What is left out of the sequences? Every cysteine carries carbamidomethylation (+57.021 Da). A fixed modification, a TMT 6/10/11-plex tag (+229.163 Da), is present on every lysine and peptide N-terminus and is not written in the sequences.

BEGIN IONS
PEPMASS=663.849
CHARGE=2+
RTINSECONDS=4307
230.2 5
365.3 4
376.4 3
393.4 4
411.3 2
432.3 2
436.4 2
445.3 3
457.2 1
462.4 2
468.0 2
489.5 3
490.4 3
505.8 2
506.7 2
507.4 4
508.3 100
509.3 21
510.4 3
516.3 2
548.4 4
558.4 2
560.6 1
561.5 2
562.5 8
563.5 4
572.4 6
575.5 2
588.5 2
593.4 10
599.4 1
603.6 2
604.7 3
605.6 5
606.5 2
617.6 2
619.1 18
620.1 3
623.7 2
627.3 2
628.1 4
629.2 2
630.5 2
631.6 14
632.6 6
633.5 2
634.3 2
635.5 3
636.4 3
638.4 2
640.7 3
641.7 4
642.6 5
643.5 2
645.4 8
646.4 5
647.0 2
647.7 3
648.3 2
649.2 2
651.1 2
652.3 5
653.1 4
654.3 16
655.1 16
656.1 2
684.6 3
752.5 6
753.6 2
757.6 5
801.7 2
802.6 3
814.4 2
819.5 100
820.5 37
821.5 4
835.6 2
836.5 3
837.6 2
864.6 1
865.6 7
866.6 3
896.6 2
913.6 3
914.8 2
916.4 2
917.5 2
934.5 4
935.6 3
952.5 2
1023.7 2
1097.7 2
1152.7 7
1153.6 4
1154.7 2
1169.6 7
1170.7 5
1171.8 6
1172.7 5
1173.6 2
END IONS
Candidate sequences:
1. YDPFISAER: confident, 99%
Molecular formula: C58[13C]4H92N13[15N]O18
Monoisotopic mass: 1325.6819 Da
Share of listed intensity explained: 52%
Backbone bonds with an ion: 5 of 8
Termini: one end was not made by the enzyme
Marked peaks:
y4: 462.4
y7: 819.5
b1: 393.4
b2: 508.3
b4: 752.5
b5: 865.6
b8: 1152.7
y4-NH3: 445.3
y7-NH3: 802.6
a1: 365.3
precursor-H2O++: 655.1
b2 isotope: 509.3
b4 isotope: 753.6
y7 isotope: 820.5
b5 isotope: 866.6
b8 isotope: 1153.6

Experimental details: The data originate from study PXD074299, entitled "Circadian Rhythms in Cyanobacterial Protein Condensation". The sample derives from Synechococcus elongatus PCC 7942 = FACHB-805. The sample: strain: PCC 7942; time: dawn; extract: soluble supernatant fraction. Protein cleavage by trypsin. Instrument: Orbitrap Fusion Lumos; fragmentation: CID. Fragments were measured at unit resolution, so match them within 0.5 m/z.